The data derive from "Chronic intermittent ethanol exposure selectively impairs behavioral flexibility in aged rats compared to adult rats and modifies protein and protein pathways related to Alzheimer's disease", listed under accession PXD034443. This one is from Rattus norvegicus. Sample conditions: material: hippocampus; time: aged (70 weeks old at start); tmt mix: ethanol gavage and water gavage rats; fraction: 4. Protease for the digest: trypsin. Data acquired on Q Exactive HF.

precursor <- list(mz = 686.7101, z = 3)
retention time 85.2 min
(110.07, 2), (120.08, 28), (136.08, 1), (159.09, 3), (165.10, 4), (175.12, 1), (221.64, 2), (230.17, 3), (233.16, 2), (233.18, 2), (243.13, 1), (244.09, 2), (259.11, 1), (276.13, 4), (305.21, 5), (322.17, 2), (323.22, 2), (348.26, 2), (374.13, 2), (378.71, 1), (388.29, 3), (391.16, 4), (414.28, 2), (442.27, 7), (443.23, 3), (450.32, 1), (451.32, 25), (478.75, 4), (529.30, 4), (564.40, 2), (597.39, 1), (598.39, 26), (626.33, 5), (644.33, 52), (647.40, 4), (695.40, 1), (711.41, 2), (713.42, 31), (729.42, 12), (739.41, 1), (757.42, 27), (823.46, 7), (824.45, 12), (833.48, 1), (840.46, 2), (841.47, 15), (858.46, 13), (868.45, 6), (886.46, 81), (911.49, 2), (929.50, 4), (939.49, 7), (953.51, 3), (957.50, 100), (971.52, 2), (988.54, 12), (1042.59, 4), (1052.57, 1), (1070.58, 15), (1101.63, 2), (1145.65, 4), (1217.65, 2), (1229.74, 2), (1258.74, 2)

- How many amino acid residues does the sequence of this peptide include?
  12 residues in total.

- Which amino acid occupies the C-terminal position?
  Lysine, symbol K.

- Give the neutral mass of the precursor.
  2057.108 Da, obtained as 3 × (m/z − 1.00728).

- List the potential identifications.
  [TMTpro]-HSDLEALFQDFK[TMTpro] - confident, 99%

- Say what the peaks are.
  immonium H 110.07, immonium F 120.08, b(1)++ 221.64, internal-LE 243.13, internal-QD 244.09, internal-FQ 276.13, tag ion 305.21, internal-FQD 391.16, a(1)+ 414.28, b(1)+ 442.27, y(1)+ 451.32, b(2)+ 529.30, y(2)+ 598.39, b(3)-H2O+ 626.33, b(3)+ 644.33, y(3)-H2O+ 695.40, y(3)+ 713.42, a(4)+ 729.42, b(4)-H2O+ 739.41, b(4)+ 757.42, y(4)-H2O+ 823.46, y(4)-NH3+ 824.45, y(4)+ 841.47, a(5)+ 858.46, b(5)-H2O+ 868.45, b(5)+ 886.46, a(6)+ 929.50, b(6)-H2O+ 939.49, b(6)+ 957.50, y(5)-NH3+ 971.52, y(5)+ 988.54, a(7)+ 1042.59, b(7)-H2O+ 1052.57, b(7)+ 1070.58, y(6)+ 1101.63, b(8)+ 1217.65

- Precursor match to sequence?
  Theoretical m/z = 686.7099, thus error = +0.3 ppm.

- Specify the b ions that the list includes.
  b1, b2, b3, b4, b5, b6, b7 and b8.

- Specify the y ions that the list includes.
  y1, y2, y3, y4, y5 and y6.